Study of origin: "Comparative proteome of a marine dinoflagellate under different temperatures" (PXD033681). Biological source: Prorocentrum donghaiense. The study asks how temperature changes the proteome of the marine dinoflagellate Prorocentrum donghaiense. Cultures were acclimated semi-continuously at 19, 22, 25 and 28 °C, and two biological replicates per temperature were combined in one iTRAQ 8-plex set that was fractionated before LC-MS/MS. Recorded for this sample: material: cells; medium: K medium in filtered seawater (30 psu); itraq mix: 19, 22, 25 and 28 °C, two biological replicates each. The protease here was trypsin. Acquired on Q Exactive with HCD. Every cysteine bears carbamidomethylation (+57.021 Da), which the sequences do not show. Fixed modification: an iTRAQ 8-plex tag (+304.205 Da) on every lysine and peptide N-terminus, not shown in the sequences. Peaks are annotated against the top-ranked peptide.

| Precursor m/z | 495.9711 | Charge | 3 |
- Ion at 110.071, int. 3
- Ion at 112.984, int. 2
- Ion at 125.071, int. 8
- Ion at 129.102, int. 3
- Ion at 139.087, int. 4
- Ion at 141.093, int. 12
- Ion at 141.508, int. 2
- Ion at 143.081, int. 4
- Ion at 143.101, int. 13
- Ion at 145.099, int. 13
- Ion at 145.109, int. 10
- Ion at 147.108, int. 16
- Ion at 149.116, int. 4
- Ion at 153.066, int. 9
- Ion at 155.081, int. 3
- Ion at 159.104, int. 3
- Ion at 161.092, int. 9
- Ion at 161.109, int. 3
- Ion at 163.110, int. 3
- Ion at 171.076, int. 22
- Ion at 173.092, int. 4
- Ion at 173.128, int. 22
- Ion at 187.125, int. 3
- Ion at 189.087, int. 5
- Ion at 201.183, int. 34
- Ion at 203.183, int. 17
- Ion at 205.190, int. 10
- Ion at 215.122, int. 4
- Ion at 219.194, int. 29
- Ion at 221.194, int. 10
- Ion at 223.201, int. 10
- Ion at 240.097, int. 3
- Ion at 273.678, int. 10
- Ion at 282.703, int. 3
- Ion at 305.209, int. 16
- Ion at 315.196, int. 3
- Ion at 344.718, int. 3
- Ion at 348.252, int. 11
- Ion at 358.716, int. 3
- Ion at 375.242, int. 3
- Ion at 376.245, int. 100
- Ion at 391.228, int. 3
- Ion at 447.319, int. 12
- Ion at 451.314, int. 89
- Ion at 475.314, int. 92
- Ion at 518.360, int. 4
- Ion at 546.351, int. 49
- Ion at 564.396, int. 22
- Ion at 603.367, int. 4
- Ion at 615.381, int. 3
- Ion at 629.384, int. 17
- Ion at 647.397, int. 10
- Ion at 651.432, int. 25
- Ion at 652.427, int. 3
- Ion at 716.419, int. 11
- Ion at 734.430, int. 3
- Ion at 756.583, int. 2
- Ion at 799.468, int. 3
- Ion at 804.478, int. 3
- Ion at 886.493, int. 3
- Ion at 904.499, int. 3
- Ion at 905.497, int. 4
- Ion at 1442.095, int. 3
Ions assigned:
  451.314 y1 +K
  564.396 y2 +L
  282.703 y2^2
  651.432 y3 +S
  376.245 b1 +A
  475.314 b2 +V
  546.351 b3 +A
  647.397 b4 +T
  734.430 b5 +S
  629.384 b4-18
  716.419 b5-18
  904.499 b7-18
  348.252 a1
  447.319 a2
  518.360 a3
  155.081 int AT-18
  161.092 int TS-28
  171.076 int TS-18
  173.092 int AT
  189.087 int TS
  305.209 tag ion
Candidate: AVATSTSLK 90%
Mods: only the fixed ones
Matched intensity: 63%
Bonds covered: 8 of 8
Protein match: Uncharacterized protein (PCOR1329_LOCUS79703, A0ABN9XTJ8)
Precursor neutral mass: 1484.891 Da